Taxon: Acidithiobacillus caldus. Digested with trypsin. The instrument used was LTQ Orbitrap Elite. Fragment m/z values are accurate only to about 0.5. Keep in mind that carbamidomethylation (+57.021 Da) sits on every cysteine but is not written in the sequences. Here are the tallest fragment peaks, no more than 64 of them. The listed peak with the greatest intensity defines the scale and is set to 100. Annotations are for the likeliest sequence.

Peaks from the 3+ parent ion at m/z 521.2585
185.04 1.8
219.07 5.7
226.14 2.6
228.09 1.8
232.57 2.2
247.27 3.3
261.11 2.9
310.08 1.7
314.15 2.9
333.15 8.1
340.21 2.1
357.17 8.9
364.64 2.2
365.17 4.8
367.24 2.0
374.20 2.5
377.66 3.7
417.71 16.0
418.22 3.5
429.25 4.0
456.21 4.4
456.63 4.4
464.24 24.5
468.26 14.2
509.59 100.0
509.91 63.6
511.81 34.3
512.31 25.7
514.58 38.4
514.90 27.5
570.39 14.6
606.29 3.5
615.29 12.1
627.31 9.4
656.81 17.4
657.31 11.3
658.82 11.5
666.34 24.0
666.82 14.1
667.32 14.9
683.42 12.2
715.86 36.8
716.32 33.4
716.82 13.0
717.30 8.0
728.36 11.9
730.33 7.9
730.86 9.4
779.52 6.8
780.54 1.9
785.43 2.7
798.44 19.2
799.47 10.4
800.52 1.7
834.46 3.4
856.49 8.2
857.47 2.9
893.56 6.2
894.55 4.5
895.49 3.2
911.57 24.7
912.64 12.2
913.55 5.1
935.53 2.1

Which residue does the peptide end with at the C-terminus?
Arginine, i.e. R.

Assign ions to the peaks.
y3 = 333.15, y4 = 464.24, y4^2 = 232.57, y5 = 627.31, y5^2 = 314.15, y6 = 728.36, y6^2 = 364.64, y7 = 856.49, b3 = 365.17, b7 = 834.46, b7^2 = 417.71, b8 = 935.53, b8^2 = 468.26, b10^2 = 615.29, b11^2 or y11-H2O^2 = 658.82, y7 isotope = 857.47

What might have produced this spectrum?
NIHPMLQTYMSAR
Match probability: 99%

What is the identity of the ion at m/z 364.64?
The signal at m/z 364.64 is annotated y6^2: the last 6 residues (TYMSAR), charge 2+.